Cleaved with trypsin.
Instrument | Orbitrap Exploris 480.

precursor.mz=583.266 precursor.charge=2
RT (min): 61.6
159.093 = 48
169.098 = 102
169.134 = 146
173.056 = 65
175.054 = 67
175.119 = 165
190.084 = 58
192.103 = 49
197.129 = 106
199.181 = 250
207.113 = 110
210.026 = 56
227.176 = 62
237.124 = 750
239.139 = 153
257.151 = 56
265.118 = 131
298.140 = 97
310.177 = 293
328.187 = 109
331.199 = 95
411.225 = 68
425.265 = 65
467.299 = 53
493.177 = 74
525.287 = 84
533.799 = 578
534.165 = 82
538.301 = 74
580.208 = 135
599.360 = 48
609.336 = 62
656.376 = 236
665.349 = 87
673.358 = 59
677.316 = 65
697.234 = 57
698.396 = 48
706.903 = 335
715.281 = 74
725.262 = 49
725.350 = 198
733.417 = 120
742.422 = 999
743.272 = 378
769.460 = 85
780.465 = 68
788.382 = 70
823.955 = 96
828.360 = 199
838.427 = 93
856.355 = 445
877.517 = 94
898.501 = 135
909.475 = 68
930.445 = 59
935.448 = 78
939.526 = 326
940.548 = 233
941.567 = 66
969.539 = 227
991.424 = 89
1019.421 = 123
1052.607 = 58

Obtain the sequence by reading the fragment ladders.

The precursor at m/z 583.266 with charge 2+ has a neutral mass of 1164.517 Da.

The y-ion series, read from the C-terminus, with a start of 19.018 (water plus a proton):
y2 310.177: +291.159 = a gap that may be K + Y (this step gives no order)
y? 673.358: +363.181 = a gap, not read here
y? 788.382: +115.024 = D
y? 935.448: +147.066 = F
Taking the last y ion from MH+ leaves 230.08 = a gap that may be E + T (this step gives no order)

Reading from the N-terminal end, the b series starts at a proton (1.007):
b? 493.177: +492.170 = a gap, not read here
b? 580.208: +87.031 = S
b? 743.272: +163.064 = Y
b? 856.355: +113.083 = L/I
b? 1019.421: +163.066 = Y
Taking water and the last b ion from MH+ leaves 128.09 = K

Sequence with mass gaps: <230.08>FDSYLYK. Any L could be I.

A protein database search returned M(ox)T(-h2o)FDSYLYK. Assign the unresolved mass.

M(ox)T(-h2o) weighs 230.073, for the gap of 230.08.
Its calculated mass is 1164.516 Da, and the precursor gives 1164.517.

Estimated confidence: fairly confident
What each peak is: y2 at 310.177, b4 at 493.177, b5 at 580.208, y5 at 673.358, a6 at 715.281, b6-H2O at 725.262, b6 at 743.272, y6 at 788.382, a7 at 828.360, b7 at 856.355, y7 at 935.448, a8 at 991.424, b8 at 1019.421